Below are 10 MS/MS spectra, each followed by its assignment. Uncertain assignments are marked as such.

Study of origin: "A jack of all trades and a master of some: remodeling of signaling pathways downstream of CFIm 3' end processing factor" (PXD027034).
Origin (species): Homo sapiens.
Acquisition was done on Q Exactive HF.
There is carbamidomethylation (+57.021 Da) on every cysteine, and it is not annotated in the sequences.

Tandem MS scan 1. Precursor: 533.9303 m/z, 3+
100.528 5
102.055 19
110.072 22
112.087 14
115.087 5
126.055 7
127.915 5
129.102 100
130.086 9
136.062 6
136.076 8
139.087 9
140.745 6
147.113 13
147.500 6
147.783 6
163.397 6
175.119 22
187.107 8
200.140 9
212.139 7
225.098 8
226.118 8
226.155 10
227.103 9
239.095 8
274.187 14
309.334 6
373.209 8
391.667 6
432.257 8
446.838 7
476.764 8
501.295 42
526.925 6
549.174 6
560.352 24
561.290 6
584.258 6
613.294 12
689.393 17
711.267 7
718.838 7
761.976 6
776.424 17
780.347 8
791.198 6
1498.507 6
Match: not identified

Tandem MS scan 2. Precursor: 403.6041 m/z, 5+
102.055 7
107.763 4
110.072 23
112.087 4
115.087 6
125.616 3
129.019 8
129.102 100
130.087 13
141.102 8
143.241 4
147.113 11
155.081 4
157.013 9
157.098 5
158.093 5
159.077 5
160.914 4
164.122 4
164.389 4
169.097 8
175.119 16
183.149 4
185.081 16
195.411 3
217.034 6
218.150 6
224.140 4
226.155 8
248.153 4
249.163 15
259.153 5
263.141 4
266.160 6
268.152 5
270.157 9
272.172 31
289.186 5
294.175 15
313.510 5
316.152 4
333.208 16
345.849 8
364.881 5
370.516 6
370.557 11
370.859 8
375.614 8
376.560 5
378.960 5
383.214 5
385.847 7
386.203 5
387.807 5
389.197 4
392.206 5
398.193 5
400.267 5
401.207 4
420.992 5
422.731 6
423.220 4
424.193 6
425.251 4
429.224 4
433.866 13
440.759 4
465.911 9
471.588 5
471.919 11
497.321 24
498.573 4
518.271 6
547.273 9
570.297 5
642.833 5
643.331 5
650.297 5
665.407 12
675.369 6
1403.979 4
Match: not identified

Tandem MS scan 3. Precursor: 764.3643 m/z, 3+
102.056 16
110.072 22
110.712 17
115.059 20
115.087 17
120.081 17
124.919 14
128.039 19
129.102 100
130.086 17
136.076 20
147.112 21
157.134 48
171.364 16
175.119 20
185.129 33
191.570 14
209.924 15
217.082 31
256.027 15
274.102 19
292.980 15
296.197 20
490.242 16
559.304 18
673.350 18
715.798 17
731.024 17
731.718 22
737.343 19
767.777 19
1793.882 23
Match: none found

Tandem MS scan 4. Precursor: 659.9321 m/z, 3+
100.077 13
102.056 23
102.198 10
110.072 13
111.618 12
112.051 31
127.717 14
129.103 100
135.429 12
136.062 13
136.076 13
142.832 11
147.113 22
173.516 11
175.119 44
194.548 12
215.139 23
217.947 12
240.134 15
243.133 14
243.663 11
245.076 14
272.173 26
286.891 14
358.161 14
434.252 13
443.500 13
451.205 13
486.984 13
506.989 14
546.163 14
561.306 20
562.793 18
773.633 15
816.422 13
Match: unassigned

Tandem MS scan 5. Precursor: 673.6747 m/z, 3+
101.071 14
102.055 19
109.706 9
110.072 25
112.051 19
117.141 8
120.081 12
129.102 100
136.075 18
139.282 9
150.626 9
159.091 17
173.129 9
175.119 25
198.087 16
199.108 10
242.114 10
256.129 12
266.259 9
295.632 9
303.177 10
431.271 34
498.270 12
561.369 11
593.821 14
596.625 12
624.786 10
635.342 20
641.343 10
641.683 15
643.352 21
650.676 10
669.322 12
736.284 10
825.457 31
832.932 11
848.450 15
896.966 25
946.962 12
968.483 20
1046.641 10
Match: unassigned

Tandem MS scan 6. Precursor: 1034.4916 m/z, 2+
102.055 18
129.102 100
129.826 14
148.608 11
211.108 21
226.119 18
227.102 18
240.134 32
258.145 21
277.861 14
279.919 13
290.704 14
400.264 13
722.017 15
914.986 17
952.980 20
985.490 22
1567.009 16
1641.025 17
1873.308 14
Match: not identified

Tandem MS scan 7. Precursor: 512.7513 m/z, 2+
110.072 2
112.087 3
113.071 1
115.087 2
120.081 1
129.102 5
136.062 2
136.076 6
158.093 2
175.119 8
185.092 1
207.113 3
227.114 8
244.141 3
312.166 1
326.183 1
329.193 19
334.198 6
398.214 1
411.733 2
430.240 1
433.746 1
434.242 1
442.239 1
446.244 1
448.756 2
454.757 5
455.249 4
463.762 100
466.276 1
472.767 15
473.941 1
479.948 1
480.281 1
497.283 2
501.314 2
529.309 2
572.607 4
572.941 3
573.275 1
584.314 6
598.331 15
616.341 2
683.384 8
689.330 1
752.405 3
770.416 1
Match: SRVSVS(ph)PGR, confident
Mass error: +1.7 ppm
Share of listed intensity explained: 71%
Order not shown by the fragments: S1-R2, V3-S4, P7-G8
Matched peaks: R-NH3 immonium = 112.087 | y1-NH3 = 158.093 | y1 = 175.119 | b4-NH3++ = 207.113 | b2-NH3 = 227.114 | b2 = 244.141 | y3-NH3 = 312.166 | b3-NH3 = 326.183 | y3 = 329.193 | y4-H3PO4 = 398.214 | b4 = 430.240 | precursor-H3PO4++ = 463.762 | y5-H3PO4 = 497.283 | a5 = 501.314 | b5 = 529.309 | y6-H3PO4 = 584.314 | b6-H3PO4 = 598.331 | y7-H3PO4 = 683.384 | b8-H3PO4 = 752.405

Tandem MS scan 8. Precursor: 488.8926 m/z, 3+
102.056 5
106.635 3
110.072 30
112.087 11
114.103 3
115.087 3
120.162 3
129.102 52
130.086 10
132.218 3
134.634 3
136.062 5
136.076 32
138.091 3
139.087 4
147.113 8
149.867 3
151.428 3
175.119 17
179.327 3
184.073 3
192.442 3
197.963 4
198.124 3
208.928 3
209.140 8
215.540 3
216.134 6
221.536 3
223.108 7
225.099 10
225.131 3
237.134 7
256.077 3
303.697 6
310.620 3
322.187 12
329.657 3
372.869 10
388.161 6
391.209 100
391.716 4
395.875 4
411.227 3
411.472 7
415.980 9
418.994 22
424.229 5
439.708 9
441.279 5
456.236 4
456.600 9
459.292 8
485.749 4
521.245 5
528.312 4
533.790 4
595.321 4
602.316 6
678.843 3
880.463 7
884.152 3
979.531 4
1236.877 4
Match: YSHVSQHS(ph)PSKK, probable
Mass error: +0.1 ppm
Share of listed intensity explained: 34%
Order not shown by the fragments: Y1-H3, V4-S8, P9-K11
Matched peaks: H immonium = 110.072 | y1-H2O = 129.102 | y1-NH3 = 130.086 | Y immonium = 136.076 | y1 = 147.113 | a2 = 223.108 | b3 = 388.161 | y4-H2O = 441.279 | precursor-H3PO4+++ = 456.236 | y4 = 459.292 | y5-H3PO4 = 528.312 | y11-H3PO4++ = 602.316 | y8-H3PO4 = 880.463 | y9-H3PO4 = 979.531

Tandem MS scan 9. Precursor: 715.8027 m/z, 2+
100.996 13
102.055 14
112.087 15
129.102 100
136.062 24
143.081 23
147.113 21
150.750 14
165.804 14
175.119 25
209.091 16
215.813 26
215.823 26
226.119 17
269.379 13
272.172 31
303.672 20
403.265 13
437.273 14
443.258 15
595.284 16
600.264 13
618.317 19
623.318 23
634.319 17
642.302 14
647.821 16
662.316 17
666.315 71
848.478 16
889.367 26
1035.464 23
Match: unassigned

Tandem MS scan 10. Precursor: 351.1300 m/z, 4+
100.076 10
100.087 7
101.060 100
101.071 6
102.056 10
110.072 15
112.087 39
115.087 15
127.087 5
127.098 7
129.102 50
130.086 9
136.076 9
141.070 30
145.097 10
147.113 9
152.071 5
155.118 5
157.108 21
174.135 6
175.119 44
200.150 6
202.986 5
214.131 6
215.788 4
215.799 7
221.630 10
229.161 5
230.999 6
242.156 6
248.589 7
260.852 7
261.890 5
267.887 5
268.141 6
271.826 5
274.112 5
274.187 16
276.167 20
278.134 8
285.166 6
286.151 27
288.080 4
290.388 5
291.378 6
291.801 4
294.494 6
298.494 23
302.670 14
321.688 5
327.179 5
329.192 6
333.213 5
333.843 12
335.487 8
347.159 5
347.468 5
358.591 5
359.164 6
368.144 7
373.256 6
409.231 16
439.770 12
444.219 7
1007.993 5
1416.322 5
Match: unidentified